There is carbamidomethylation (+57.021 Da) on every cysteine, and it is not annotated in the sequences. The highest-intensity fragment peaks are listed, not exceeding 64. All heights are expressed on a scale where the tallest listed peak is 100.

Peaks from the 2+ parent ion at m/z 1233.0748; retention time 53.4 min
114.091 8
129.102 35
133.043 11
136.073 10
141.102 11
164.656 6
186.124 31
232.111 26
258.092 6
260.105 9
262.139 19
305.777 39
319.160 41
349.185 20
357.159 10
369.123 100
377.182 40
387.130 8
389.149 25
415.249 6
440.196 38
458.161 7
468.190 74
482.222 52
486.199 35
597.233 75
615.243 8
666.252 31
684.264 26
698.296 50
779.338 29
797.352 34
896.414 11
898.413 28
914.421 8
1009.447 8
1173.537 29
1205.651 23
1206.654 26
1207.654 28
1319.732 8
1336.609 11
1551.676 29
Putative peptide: EPCVESLVSQYFQTVTDYGKD
Match probability: 0.90
Modifications: only the fixed ones | Elemental formula: C108H161N25O39S | Calculated mass: 2464.1104 Da | Matched intensity: 70% | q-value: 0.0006 | Protein match: Apolipoprotein A-II (APOA2, P02652) | Position in protein: 27-47 | Organism: Homo sapiens | Neutral mass: 2464.135 Da | Order taken from the database: E1-C3, S6-V8, S9-Q10, F12-Q13, T14-V15, T16-D17, K20-D21
Peak assignments:
114.091 8 none
129.102 35 none
133.043 11 imm(C(cam))
136.073 10 imm(Y)
141.102 11 none
164.656 6 none
186.124 31 int. GK
232.111 26 int. CV-CO
258.092 6 none
260.105 9 int. CV
262.139 19 y(2)
305.777 39 none
319.160 41 y(3)
349.185 20 int. YGK
357.159 10 int. PCV
369.123 100 b(3)-H2O
377.182 40 int. FQT
387.130 8 b(3)
389.149 25 int. CVE
415.249 6 none
440.196 38 none
458.161 7 none
468.190 74 b(4)-H2O
482.222 52 y(4)
486.199 35 b(4)
597.233 75 b(5)-H2O
615.243 8 b(5)
666.252 31 none
684.264 26 b(6)-H2O
698.296 50 y(6)
779.338 29 none
797.352 34 none
896.414 11 b(8)-H2O
898.413 28 y(8)
914.421 8 b(8)
1009.447 8 y(9)-NH3
1173.537 29 y(10)
1205.651 23 none
1206.654 26 none
1207.654 28 none
1319.732 8 none
1336.609 11 y(11)
1551.676 29 y(13)

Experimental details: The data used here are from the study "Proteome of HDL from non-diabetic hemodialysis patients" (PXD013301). The sample was taken from Homo sapiens. Conditions of this sample: material: HDL from plasma; clinical group: hemodialysis, non-diabetic. The proteins were cleaved with trypsin. The mass spectrometer used for acquisition was Q Exactive.